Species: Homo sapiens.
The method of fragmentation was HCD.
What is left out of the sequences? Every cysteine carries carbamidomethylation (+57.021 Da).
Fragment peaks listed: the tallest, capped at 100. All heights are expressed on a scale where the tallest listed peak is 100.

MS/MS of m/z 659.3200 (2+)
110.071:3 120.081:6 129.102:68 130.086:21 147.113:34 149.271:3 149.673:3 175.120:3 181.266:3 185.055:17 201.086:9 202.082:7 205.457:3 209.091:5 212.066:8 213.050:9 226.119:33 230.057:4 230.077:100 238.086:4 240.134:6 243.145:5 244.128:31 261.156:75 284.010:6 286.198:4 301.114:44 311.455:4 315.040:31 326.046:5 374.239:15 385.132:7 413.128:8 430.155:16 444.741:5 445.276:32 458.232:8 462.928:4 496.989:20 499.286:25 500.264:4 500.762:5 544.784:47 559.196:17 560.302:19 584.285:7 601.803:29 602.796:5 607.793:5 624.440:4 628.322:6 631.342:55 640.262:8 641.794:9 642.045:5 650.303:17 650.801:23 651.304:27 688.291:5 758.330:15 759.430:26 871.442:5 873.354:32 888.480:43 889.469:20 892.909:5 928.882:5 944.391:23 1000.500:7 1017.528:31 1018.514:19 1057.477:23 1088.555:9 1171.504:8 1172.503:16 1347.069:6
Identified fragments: 147.113 y1, 261.156 y2, 374.239 y3, 445.276 y4, 560.302 y5, 631.342 y6, 759.430 y7, 888.480 y8, 444.741 y8²⁺, 1017.528 y9, 1088.555 y10, 544.784 y10²⁺, 601.803 y11²⁺, 230.077 b2, 301.114 b3, 430.155 b4, 559.196 b5, 758.330 b7, 873.354 b8, 944.391 b9, 1057.477 b10, 1171.504 b11, 129.102 y1-H2O, 130.086 y1-NH3, 243.145 y2-H2O, 244.128 y2-NH3, 871.442 y8-NH3, 1000.500 y9-NH3, 500.264 y9-H2O²⁺, 212.066 b2-H2O, 213.050 b2-NH3, 413.128 b4-NH3, 202.082 a2, 650.303 prec-H2O²⁺, 650.801 prec-NH3²⁺, 201.086 internal AE, 500.762 y9-H2O²⁺ iso1, 651.304 prec-NH3²⁺ iso1
Assignment: DNAEEKADALNK
Match confidence: almost certain, 99%
Modified residues: none | Error: +3.5 ppm | Share of listed intensity explained: 74% | Bonds covered: 11 of 11 | Protein match: Rab GTPase-activating protein 1 (RABGAP1, Q9Y3P9) | Position in protein: 875-886 | Precursor neutral mass: 1316.625 Da | Residues whose order the peaks leave open: none